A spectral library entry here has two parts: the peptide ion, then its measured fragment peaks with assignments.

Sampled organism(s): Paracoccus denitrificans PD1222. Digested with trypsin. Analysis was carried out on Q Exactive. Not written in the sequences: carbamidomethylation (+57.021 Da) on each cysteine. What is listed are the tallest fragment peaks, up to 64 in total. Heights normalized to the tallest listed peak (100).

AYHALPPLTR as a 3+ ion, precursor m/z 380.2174
84.045: 63% / 84.082: 31% / 86.097: 100% <Imm-L/I> / 98.061: 7% / 101.072: 32%
102.056: 20% / 110.072: 21% <Imm-H> / 116.071: 21% / 120.081: 19% / 129.066: 10%
129.103: 27% / 130.087: 15% / 131.082: 11% / 136.076: 9% <Imm-Y> / 143.082: 12%
147.113: 27% / 158.093: 6% <y1-NH3> / 159.077: 7% / 161.092: 15% / 171.077: 29%
175.087: 14% / 175.119: 30% <y1> / 183.150: 6% / 189.087: 19% / 197.129: 15%
200.103: 6% / 201.122: 6% / 201.613: 6% / 202.114: 12% / 209.104: 11%
215.139: 16% / 218.150: 23% / 225.124: 6% / 228.114: 14% / 231.098: 6%
235.113: 6% / 243.656: 7% <y4 2+> / 256.109: 13% / 264.651: 19% / 270.633: 8%
274.120: 6% / 276.167: 21% <y2> / 292.183: 14% <y5 2+> / 300.119: 37% / 312.157: 8%
313.177: 8% / 314.114: 6% / 318.130: 16% / 327.175: 8% <b6 2+> / 372.167: 26% <b3>
385.191: 8% / 389.251: 29% <y3> / 402.216: 29% / 420.225: 8% / 443.204: 35% <b4>
469.279: 7% <y4-NH3> / 486.304: 83% <y4> / 528.292: 7% <a5> / 530.276: 6% / 531.258: 23%
540.256: 11% / 556.289: 20% <b5> / 583.359: 8% <y5> / 619.315: 6%
Confidence: very strong

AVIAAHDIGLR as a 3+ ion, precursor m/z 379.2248
84.045: 1% / 84.081: 3% / 86.097: 75% <Imm-L/I> / 100.076: 1% / 102.055: 1%
110.072: 32% <Imm-H> / 112.087: 2% <Imm-R-NH3> / 115.087: 4% <internal-AA-CO> / 120.081: 5% / 129.103: 3%
130.087: 2% / 138.067: 1% / 143.082: 2% <internal-AA> / 143.118: 100% <a2> / 147.113: 2%
157.134: 15% <internal-IA-CO> / 158.093: 3% <y1-NH3> / 166.061: 3% / 171.113: 24% <b2> / 173.093: 1%
175.119: 14% <y1> / 181.109: 6% <internal-AH-CO> / 185.129: 18% <internal-IA> / 185.165: 7% <internal-VI-CO> / 192.077: 3%
199.181: 2% / 201.087: 1% / 209.103: 10% <internal-AH> / 213.160: 2% <internal-VI> / 253.093: 7% <internal-HD>
256.166: 2% <internal-IAA> / 262.130: 2% / 280.140: 5% <internal-AAH> / 284.198: 2% <b3> / 324.130: 4% <internal-AHD>
328.199: 2% <y3-NH3> / 345.225: 9% <y3> / 355.701: 46% <y6 2+> / 365.228: 2% / 373.700: 3%
391.219: 18% <y7 2+> / 395.167: 4% <internal-AAHD> / 409.220: 2% / 426.738: 26% <y8 2+> / 458.309: 25% <y4>
483.281: 11% <y9 2+> / 508.250: 4% / 516.312: 1% / 556.310: 1% <y5-NH3> / 573.336: 32% <y5>
710.394: 12% <y6> / 712.391: 1% / 781.431: 14% <y7> / 852.470: 8% <y8>
Confidence: very strong

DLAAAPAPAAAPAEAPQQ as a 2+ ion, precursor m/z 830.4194
115.087: 7% <internal-AA-CO> / 130.050: 5% <y1-NH3> / 141.103: 4% <internal-AP-CO> / 143.082: 3% <internal-AA> / 147.077: 10% <y1>
157.134: 3% <internal-LA-CO> / 169.097: 8% <internal-AP> / 175.119: 2% / 185.129: 5% <internal-LA> / 198.123: 9% <internal-PQ-CO>
201.124: 5% <a2> / 214.119: 3% <internal-AAA> / 226.119: 63% <internal-PQ> / 229.118: 11% <b2> / 240.134: 9% <internal-AAP>
256.165: 2% <internal-LAA> / 257.124: 10% <y2-H2O> / 258.109: 16% <y2-NH3> / 275.135: 8% <y2> / 283.176: 2%
298.139: 6% <internal-PAE> / 300.156: 28% <b3> / 311.171: 11% <internal-AAAP> / 326.172: 4% / 329.146: 6%
337.187: 11% <internal-APAP> / 343.200: 4% <a4> / 354.177: 3% <y3-H2O> / 355.160: 16% <y3-NH3> / 355.197: 2%
369.177: 9% <internal-APAE> / 371.193: 22% <b4> / 372.188: 100% <y3> / 382.210: 4% / 397.209: 7%
408.226: 10% <internal-PAPAA> / 414.235: 7% <a5> / 426.201: 3% <y4-NH3> / 440.216: 5% / 442.230: 20% <b5>
443.226: 19% <y4> / 451.268: 4% / 468.247: 5% / 479.262: 26% <internal-PAPAAA> / 539.284: 5% <b6>
550.296: 4% / 594.288: 4% <internal-PAEAPQ> / 608.306: 5% / 610.320: 5% <b7> / 621.337: 2%
679.338: 12% / 740.360: 29% <y7> / 776.389: 8% / 778.410: 4% <b9> / 811.398: 7% <y8>
847.434: 13% / 849.443: 6% <b10> / 918.470: 2% / 920.490: 7% <b11> / 1050.519: 8% <y11>
1051.539: 2% / 1072.537: 2% / 1218.610: 9% <y13> / 1288.660: 2% <b15>
Confidence: very strong

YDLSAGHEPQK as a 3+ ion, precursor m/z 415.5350
86.097: 27% <Imm-L/I> / 88.040: 3% <Imm-D> / 91.055: 5% / 101.072: 2% <Imm-Q> / 110.072: 12% <Imm-H>
119.050: 8% / 120.081: 29% / 129.103: 12% <y1-H2O> / 130.087: 8% <y1-NH3> / 131.082: 4% <internal-SA-CO>
136.076: 100% <Imm-Y> / 147.044: 6% / 147.113: 10% <y1> / 156.077: 23% / 157.134: 2%
159.077: 4% <internal-SA> / 169.134: 7% / 173.128: 3% <internal-LS-CO> / 175.119: 6% / 180.114: 5%
181.098: 5% / 183.113: 5% <internal-LS-H2O> / 197.129: 3% / 200.140: 2% / 201.124: 31% <internal-LS>
207.113: 4% / 208.108: 10% / 209.092: 6% / 219.150: 24% / 226.119: 4% <internal-PQ>
229.118: 7% <internal-DL> / 233.092: 10% / 247.145: 3% / 251.103: 11% <a2> / 258.145: 2% <y2-NH3>
279.097: 9% <b2> / 284.135: 5% / 288.204: 2% / 298.139: 3% / 303.174: 5%
324.131: 3% <internal-GHE> / 344.976: 4% / 348.176: 4% <y6 2+> / 353.159: 3% <internal-SAGH> / 372.224: 15% <y3>
383.697: 5% <y7 2+> / 395.168: 4% <internal-AGHE> / 399.161: 4% / 406.726: 5% / 409.220: 6%
427.212: 8% <y8 2+> / 482.200: 9% / 483.259: 4% <y4-H2O> / 483.751: 3% <y9 2+> / 541.270: 3% <y10 2+>
585.225: 18% / 605.342: 16% / 632.355: 2% / 638.326: 2% <y5> / 646.314: 2%
695.347: 6% <y6> / 732.296: 8% / 766.382: 5% <y7> / 853.417: 9% <y8>
Confidence: very strong

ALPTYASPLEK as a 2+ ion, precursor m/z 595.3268
84.045: 11% <Imm-E-H2O> / 84.082: 26% <Imm-K-NH3> / 86.097: 100% <Imm-L/I> / 97.146: 5% / 101.072: 7%
102.056: 7% <Imm-E> / 110.072: 17% / 114.043: 7% / 120.081: 14% / 129.102: 39% <y1-H2O>
130.065: 16% / 130.087: 12% <y1-NH3> / 132.081: 6% / 136.076: 29% <Imm-Y> / 147.113: 26% <y1>
157.134: 73% <a2> / 159.092: 67% / 170.060: 46% / 171.113: 48% / 171.150: 26%
175.119: 29% / 181.097: 14% / 185.093: 5% / 185.128: 24% <b2> / 186.088: 6%
187.108: 8% / 199.108: 52% / 201.123: 5% / 204.113: 19% / 205.064: 5%
211.143: 4% / 227.325: 5% / 232.141: 7% / 256.166: 8% / 263.139: 14%
286.141: 5% / 288.203: 15% / 298.118: 5% / 331.198: 12% / 357.068: 14%
361.184: 4% / 362.173: 5% <internal-PTY> / 475.241: 13% / 486.295: 34% <y4> / 487.287: 5%
503.267: 37% <y9 2+> / 573.327: 23% <y5> / 590.264: 5% / 644.363: 24% <y6> / 661.332: 5%
703.356: 6% / 717.390: 7% / 763.052: 6% / 788.424: 20% / 807.427: 48% <y7>
875.402: 28% / 908.471: 31% <y8> / 918.456: 7% / 919.471: 4% / 928.482: 20%
986.434: 14% / 992.475: 14% / 1003.456: 6% / 1005.525: 16% <y9>
Confidence: very strong